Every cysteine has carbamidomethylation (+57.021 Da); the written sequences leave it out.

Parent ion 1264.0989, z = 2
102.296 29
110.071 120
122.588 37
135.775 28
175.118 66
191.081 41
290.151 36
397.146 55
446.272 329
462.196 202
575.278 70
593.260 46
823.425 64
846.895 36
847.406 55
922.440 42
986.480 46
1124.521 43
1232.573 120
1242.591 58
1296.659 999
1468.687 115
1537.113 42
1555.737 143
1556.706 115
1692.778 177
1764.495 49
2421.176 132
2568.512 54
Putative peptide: (carb)-FVDGLM(ox)IHSGDPVNYYVDTAVR - 0.90
Modified residues: carbamylation on the N-terminus and oxidation on M6; Error: -0.7 ppm; Bonds covered: 12 of 21; Precursor neutral mass: 2526.183 Da; Residues whose order the peaks leave open: D3-G4, M6-I7, G10-D11, P12-N14, Y16-D18, T19-V21
What each peak is:
102.296 29 ?
110.071 120 immonium H
122.588 37 ?
135.775 28 ?
175.118 66 y1
191.081 41 b1
290.151 36 b2
397.146 55 HSGD internal
446.272 329 y4
462.196 202 b4
575.278 70 b5
593.260 46 ?
823.425 64 y7
846.895 36 y15^2
847.406 55 ?
922.440 42 ?
986.480 46 y8
1124.521 43 ?
1232.573 120 ?
1242.591 58 ?
1296.659 999 y11
1468.687 115 y13
1537.113 42 ?
1555.737 143 y14
1556.706 115 ?
1692.778 177 y15
1764.495 49 ?
2421.176 132 ?
2568.512 54 ?

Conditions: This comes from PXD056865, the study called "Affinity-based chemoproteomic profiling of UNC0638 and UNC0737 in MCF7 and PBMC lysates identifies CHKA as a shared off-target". Sample organism: Homo sapiens. Sample details: strain: peripheral blood mononuclear cells; material: whole cell lysate; extract: affinity pull-down on immobilised UNC0965 (biotinylated UNC0638). Proteolysis: trypsin. The peptides were measured on Q Exactive. Fragment peaks have been charge-reduced to 1+ wherever their charge could be determined.